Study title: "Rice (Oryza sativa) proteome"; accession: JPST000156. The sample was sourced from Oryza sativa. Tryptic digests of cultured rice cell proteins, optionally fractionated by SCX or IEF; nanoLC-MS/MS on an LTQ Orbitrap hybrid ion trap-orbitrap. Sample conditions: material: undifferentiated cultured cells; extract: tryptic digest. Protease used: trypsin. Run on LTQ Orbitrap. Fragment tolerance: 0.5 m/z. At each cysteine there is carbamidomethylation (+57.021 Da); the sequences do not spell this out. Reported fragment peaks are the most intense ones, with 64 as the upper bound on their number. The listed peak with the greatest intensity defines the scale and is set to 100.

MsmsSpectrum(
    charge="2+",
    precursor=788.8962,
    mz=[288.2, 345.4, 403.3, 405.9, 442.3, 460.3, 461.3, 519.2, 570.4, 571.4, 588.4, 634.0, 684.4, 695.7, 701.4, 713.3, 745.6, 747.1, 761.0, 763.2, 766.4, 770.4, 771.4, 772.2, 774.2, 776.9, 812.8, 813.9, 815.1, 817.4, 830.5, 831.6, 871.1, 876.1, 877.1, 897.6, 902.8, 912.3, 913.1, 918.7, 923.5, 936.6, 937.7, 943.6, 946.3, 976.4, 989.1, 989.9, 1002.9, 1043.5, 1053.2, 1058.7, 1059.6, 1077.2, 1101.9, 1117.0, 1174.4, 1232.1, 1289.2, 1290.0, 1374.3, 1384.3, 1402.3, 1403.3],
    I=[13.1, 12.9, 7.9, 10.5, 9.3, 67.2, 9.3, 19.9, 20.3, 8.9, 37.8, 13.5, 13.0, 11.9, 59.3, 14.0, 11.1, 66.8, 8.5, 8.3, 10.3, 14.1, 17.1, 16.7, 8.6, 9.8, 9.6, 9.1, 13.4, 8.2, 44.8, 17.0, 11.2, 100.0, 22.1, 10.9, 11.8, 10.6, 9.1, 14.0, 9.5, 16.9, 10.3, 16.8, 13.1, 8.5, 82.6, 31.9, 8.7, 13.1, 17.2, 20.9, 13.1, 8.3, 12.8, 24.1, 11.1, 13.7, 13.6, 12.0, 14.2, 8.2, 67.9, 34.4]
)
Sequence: (+42.01)-SEFLDLELQDGIR [confident, 99%]
Modifications: acetylation on the N-terminus
Theoretical neutral mass: 1575.7781 Da
Precursor mass error: -0.1 ppm
Intensity explained: 35%
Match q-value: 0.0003
Protein's organism: Oryza sativa
Measured neutral mass: 1575.778 Da
Peak annotations: 288.2 = y2, 345.4 = y3, 442.3 = y4-H2O, 460.3 = y4, 461.3 = y4 M+1, 519.2 = b4, 570.4 = y5-H2O, 571.4 = y5-H2O M+1, 588.4 = y5, 684.4 = y6-NH3, 701.4 = y6, 747.1 = b6, 830.5 = y7, 831.6 = y7 M+1, 943.6 = y8, 1058.7 = y9, 1059.6 = y9 M+1